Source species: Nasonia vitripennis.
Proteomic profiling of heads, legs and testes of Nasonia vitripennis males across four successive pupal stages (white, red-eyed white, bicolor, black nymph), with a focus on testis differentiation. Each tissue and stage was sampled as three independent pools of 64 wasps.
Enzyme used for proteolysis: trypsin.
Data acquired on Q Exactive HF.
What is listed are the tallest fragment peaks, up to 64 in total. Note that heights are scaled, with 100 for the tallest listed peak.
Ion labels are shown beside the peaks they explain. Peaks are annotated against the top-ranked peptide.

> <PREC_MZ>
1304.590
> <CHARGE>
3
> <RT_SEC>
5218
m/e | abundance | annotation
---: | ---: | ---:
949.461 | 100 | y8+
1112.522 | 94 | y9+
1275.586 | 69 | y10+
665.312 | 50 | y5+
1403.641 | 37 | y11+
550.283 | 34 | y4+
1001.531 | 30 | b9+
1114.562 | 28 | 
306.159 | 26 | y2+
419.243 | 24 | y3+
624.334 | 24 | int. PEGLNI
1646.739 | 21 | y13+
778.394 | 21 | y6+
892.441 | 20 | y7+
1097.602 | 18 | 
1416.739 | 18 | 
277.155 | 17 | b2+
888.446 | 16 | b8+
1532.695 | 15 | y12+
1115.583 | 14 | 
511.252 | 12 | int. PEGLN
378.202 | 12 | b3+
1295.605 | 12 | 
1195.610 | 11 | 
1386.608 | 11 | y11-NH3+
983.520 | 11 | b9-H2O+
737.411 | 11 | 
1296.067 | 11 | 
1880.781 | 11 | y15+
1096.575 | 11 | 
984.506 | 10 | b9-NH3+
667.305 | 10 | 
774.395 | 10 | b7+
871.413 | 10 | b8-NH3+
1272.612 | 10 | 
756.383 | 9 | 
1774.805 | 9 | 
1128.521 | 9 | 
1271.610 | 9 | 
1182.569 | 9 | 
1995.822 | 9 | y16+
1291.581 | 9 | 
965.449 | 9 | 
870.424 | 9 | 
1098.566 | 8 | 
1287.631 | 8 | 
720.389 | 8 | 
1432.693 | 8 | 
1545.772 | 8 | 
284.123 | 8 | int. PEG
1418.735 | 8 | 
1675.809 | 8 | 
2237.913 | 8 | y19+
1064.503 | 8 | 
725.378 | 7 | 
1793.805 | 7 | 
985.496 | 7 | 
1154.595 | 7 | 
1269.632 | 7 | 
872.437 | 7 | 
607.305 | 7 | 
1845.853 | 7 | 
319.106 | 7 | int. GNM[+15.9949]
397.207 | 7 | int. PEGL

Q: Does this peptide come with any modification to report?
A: Yes (oxidation on M13 and oxidation on M21).

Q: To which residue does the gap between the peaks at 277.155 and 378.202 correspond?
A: The separation is 101.047, consistent with threonine (T) at residue mass 101.048.

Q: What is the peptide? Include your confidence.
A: IYTPEGLNILGNM[+15.9949]IEGNADSM[+15.9949]NEQYYGNIDMLMR
Est. probability: 99%
Not ruled out: nothing close

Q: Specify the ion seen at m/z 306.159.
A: m/z 306.159 is assigned as y2+, that is, the last 2 residues (MR), charge 1+.